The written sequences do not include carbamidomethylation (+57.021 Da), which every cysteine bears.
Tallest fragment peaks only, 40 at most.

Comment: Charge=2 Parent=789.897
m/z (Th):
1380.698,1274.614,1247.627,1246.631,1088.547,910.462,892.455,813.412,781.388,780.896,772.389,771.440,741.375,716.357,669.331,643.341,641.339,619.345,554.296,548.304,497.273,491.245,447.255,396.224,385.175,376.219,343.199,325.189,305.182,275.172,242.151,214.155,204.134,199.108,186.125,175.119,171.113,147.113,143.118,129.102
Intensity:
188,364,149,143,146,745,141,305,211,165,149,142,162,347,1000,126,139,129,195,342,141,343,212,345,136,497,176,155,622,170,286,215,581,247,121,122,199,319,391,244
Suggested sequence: PTGEQRPPPQGETGK
Est. probability: 99%
Alternatives: nothing close
Calculated monoisotopic mass: 1577.7798 Da
Share of listed intensity explained: 62%
Bonds covered: 10 of 14
Protein match: Nestin (NES, P48681)
Protein positions: 1315-1329
Species: Homo sapiens
Residues the ladder does not order: G3-E4, Q5-R6, P9-Q10, G11-E12
Explained peaks: y1-H2O 129.102, y1 147.113, a2 171.113, y2-H2O 186.125, b2 199.108, y2 204.134, y3 305.182, b4 385.175, y5 491.245, a6 641.339, b6 669.331, y7 716.357, y14++ 741.375, p-H2O++ 780.896, p-NH3++ 781.388, y8 813.412, y9-H2O 892.455, y9 910.462, b10 1088.547, b12 1274.614, y13 1380.698

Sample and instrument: Sample source (organism): Homo sapiens. Sample details: clinical group: histologically normal; time: fetal; material: brain; extract: basic reversed-phase peptide fractionation; method: basic reversed-phase fractionation, LTQ Orbitrap Elite; fraction: 12. The peptide ions were fragmented by HCD.